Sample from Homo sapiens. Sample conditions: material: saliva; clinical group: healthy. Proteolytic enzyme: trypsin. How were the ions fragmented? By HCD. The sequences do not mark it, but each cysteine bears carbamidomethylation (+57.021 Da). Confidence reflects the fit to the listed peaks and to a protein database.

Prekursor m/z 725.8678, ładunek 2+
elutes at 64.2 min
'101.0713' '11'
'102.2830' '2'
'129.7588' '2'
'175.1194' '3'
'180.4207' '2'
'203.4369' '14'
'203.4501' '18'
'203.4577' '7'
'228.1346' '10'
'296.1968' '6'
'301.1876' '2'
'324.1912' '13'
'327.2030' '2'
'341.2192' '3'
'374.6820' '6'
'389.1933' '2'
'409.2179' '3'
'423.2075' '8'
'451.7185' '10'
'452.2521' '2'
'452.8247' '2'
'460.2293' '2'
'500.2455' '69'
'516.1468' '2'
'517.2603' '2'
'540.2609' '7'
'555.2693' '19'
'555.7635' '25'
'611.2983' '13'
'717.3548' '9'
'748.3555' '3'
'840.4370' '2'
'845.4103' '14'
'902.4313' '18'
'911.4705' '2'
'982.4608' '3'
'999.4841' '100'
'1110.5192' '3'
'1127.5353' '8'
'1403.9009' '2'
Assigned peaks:
101.07	Imm-Q
175.12	y1
228.13	int. VQ
296.20	a3
324.19	b3
341.22	int. LVQ
374.68	y6++
389.19	int. PGPH
409.22	y3
423.21	y7++
451.72	y8++
452.25	b4
460.23	int. PGPHA
500.25	y9++
540.26	y4
555.76	y10-NH3++
611.30	y5
717.35	precursor-NH3++
748.36	y6
840.44	b8
845.41	y7
902.43	y8
911.47	b9
982.46	y9-NH3
999.48	y9
1110.52	y10-NH3
1127.54	y10
Peptide: (pyro)-QLVQPGPHAMYAR (0.99)
PTMs: cyclisation to pyroglutamate on the N-terminus
Theoretical neutral mass: 1449.7187 Da
Precursor error: +1.6 ppm
Matched intensity: 82%
Bonds covered: 9 of 12
Protein: Serine protease 27 (PRSS27, Q9BQR3)
Protein positions: 94-106
Protein's organism: Homo sapiens
Precursor neutral mass: 1449.721 Da